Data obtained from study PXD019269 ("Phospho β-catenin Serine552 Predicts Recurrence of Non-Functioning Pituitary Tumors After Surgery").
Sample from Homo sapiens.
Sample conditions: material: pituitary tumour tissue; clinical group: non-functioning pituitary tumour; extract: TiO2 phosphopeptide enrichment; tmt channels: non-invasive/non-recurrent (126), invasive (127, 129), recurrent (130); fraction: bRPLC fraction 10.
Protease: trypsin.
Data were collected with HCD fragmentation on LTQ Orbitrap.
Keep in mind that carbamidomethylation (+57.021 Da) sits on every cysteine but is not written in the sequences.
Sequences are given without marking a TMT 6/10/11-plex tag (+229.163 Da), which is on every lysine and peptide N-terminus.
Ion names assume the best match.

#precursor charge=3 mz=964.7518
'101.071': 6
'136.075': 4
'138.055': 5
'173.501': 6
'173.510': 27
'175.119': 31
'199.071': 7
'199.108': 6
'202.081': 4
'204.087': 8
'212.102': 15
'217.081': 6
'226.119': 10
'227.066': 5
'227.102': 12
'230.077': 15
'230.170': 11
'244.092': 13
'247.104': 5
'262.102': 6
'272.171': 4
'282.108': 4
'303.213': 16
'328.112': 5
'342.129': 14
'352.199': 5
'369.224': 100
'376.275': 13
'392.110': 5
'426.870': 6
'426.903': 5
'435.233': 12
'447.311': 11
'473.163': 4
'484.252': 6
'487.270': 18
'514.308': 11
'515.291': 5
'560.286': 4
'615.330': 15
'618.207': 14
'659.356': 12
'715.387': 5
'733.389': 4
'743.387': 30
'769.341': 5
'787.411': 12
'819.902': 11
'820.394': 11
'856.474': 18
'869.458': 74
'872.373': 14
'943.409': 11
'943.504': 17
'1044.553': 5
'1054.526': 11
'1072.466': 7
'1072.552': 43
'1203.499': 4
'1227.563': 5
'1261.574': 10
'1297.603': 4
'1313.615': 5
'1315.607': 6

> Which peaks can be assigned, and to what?
175.119 y1
272.171 y2
369.224 y3
484.252 y4
872.373 y8
943.409 y9
1203.499 y11
487.270 b3
615.330 b4
743.387 b5
856.474 b6
943.504 b7
1072.552 b8
352.199 y3-NH3
1054.526 b8-H2O
1044.553 a8
199.071 internal-SE-H2O
199.108 internal-EP-CO
217.081 internal-SE
227.102 internal-EP
244.092 internal-AGD
328.112 internal-DDP
342.129 internal-PED
392.110 internal-EDM[+15.9949]
618.207 internal-PEDM[+15.9949]E
101.071 immonium Q
230.170 whole tag

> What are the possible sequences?
* AGEQQLSEPEDM[+15.9949]EMEAGDTDDPPR [0.85]
* AGEQQLSEPEDMEM[+15.9949]EAGDTDDPPR [0.10]

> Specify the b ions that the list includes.
b3, b4, b5, b6, b7 and b8.